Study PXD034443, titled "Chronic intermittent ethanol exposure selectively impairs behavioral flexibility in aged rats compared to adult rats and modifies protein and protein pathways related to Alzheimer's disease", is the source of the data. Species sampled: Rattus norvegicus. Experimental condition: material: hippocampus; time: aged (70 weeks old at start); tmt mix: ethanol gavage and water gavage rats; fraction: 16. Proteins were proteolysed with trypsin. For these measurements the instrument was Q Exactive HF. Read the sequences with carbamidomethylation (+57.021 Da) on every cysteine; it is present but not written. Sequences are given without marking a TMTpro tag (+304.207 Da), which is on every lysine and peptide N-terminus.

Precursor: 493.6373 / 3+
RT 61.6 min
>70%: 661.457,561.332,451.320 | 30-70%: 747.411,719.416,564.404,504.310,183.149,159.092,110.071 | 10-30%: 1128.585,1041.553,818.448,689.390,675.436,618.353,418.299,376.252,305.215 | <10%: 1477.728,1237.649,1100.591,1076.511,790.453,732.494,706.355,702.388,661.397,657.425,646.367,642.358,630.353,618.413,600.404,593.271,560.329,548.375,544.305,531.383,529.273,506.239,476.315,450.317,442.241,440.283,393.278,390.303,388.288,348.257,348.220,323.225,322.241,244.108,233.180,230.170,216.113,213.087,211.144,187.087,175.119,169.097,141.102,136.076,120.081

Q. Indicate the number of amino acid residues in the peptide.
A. 8 residues.

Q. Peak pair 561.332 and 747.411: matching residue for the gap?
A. gap=186.079; residue=tryptophan (W); residue mass=186.079

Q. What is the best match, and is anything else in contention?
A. AQGWAPLK [0.99]

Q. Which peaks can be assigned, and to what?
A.
451.320: y1 +K
564.404: y2 +L
661.457: y3 +P
732.494: y4 +A
376.252: b1 +A
504.310: b2 +Q
561.332: b3 +G
747.411: b4 +W
818.448: b5 +A
544.305: b3-NH3
348.257: a1
476.315: a2
719.416: a4
790.453: a5
141.102: internal AP-CO
169.097: internal AP
183.149: internal PL-CO
211.144: internal PL
216.113: internal GW-CO
244.108: internal GW
159.092: Imm-W
305.215: cleaved tag

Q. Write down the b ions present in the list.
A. b1, b2, b3, b4 and b5.

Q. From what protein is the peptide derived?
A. Copine-1 (Cpne1, D4A1R8), residues 514 to 521.

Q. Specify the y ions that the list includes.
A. y1, y2, y3 and y4.

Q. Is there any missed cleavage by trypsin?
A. The peptide contains none.